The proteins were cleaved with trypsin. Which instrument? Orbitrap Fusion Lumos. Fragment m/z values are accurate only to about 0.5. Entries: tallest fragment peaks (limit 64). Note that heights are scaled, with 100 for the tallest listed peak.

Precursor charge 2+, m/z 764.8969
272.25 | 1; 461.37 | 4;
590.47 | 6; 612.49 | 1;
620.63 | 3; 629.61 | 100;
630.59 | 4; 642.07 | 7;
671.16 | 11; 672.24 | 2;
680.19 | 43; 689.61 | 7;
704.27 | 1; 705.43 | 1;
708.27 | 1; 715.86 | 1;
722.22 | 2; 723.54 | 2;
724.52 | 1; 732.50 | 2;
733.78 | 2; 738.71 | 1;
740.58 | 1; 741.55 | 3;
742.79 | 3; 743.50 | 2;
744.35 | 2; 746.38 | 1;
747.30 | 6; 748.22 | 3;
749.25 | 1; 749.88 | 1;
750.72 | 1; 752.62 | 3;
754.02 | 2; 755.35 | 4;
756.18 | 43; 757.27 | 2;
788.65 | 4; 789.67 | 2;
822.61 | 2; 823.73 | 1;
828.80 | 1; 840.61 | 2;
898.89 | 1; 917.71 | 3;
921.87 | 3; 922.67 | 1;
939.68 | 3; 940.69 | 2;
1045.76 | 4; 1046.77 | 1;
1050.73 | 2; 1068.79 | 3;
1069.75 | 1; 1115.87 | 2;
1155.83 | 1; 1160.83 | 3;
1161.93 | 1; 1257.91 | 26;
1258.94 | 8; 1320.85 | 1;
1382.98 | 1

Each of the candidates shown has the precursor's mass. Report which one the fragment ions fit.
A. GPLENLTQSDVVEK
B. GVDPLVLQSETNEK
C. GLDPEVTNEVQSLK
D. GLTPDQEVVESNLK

It is D, GLTPDQEVVESNLK. Matched b and y ions: 2 for A, 7 for B, 2 for C and 18 for D.

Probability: 99%
Peak assignments: 461.37 = y4; 590.47 = y5; 620.63 = y11-18^2; 629.61 = y11^2; 671.16 = y12-18^2; 680.19 = y12^2; 689.61 = y6; 741.55 = b7; 756.18 = p-18^2; 788.65 = y7; 789.67 = y7 M+1; 840.61 = b8; 917.71 = y8; 939.68 = b9; 940.69 = b9 M+1; 1045.76 = y9; 1046.77 = y9 M+1; 1068.79 = b10; 1069.75 = b10 M+1; 1160.83 = y10; 1161.93 = y10 M+1; 1257.91 = y11; 1258.94 = y11 M+1